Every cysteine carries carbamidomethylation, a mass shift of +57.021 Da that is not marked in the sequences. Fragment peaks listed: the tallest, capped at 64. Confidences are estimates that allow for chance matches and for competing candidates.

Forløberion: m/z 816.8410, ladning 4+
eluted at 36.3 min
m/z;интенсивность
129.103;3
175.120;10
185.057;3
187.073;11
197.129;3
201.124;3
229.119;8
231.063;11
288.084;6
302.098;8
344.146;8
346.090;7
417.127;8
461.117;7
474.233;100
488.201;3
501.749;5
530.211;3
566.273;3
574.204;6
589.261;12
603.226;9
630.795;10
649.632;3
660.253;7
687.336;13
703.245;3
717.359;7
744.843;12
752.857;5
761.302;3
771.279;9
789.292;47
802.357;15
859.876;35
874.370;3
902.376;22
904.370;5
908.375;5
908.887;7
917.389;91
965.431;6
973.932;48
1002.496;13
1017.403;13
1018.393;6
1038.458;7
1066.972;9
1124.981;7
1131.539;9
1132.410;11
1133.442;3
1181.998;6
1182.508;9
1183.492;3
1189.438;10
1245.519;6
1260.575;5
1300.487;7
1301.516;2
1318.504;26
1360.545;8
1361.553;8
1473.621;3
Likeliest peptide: KEDDDGEIDDGEIDDDDLEEGEVKDPSDR [confident]
Mods: none; Formula: C129H198N34O65; Theoretical neutral mass: 3263.3233 Da; Precursor error: +3.5 ppm; Protein: Zinc finger CCCH domain-containing protein 18 (ZC3H18, Q86VM9); Species: Homo sapiens; Observed mass: 3263.335 Da
Annotated peaks: y1 = 175.120 | GE internal = 187.073 | ID-28 internal = 201.124 | ID internal = 229.119 | DD internal = 231.063 | DDG internal = 288.084 | DGE internal = 302.098 | IDD internal = 344.146 | DDD internal = 346.090 | DDGE internal = 417.127 | DDDD internal = 461.117 | y4 = 474.233 | b4 = 488.201 | y9(2+) = 501.749 | y10(2+) = 566.273 | y5 = 589.261 | b5 = 603.226 | y11(2+) = 630.795 | y17(3+) = 649.632 | b6 = 660.253 | y12(2+) = 687.336 | y6 = 717.359 | y13(2+) = 744.843 | a7 = 761.302 | b7-18 = 771.279 | b7 = 789.292 | y14(2+) = 802.357 | y15(2+) = 859.876 | b8 = 902.376 | y16-18(2+) = 908.375 | y16-17(2+) = 908.887 | y16(2+) = 917.389 | y17-17(2+) = 965.431 | y17(2+) = 973.932 | y9 = 1002.496 | b9 = 1017.403 | y18(2+) = 1038.458 | y19(2+) = 1066.972 | y10 = 1131.539 | b10 = 1132.410 | y21(2+) = 1181.998 | y21(2+) M+1 = 1182.508 | b11 = 1189.438 | y11 = 1260.575 | b12-18 = 1300.487 | b12 = 1318.504

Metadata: Sample: Homo sapiens. The proteins were cleaved with trypsin. Fragmentation by HCD.